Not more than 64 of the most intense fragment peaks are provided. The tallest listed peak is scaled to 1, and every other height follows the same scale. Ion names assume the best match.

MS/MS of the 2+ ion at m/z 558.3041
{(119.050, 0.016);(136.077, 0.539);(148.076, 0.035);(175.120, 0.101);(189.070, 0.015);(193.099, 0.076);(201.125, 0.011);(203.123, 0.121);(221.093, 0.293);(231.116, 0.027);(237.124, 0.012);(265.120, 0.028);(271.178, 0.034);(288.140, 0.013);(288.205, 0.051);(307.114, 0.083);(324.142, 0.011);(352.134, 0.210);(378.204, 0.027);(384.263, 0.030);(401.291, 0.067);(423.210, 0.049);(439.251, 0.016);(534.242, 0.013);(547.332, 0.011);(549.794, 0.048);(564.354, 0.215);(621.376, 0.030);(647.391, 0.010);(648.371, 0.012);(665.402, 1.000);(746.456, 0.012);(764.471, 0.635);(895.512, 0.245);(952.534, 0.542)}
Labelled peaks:
175.120 → y1 +R
288.205 → y2 +L
401.291 → y3 +L
564.354 → y4 +Y
665.402 → y5 +T
764.471 → y6 +V
895.512 → y7 +M
952.534 → y8 +G
221.093 → b2 +YG
352.134 → b3 +M
271.178 → y2-NH3
384.263 → y3-NH3
547.332 → y4-NH3
647.391 → y5-H2O
648.371 → y5-NH3
746.456 → y6-H2O
439.251 → y7-H2O 2+
534.242 → b5-H2O
193.099 → a2
324.142 → a3
549.794 → p-NH3 2+
189.070 → int GM
201.125 → int VT
203.123 → int MV-CO
231.116 → int MV
237.124 → int TY-CO
265.120 → int TY
288.140 → int GMV
378.204 → int TYL
136.077 → Y immonium
Ranked matches:
1. YGMVTYLLR, very high, 99%
Modifications: none; Elemental formula: C52H82N12O13S; Theoretical neutral mass: 1114.5845 Da; Error: +8.2 ppm; Share of listed intensity explained: 95%; Measured neutral mass: 1114.594 Da; Order not fixed by the main ion series: none

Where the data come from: Sample: Homo sapiens. The digest was prepared with trypsin. Fragmentation used: HCD.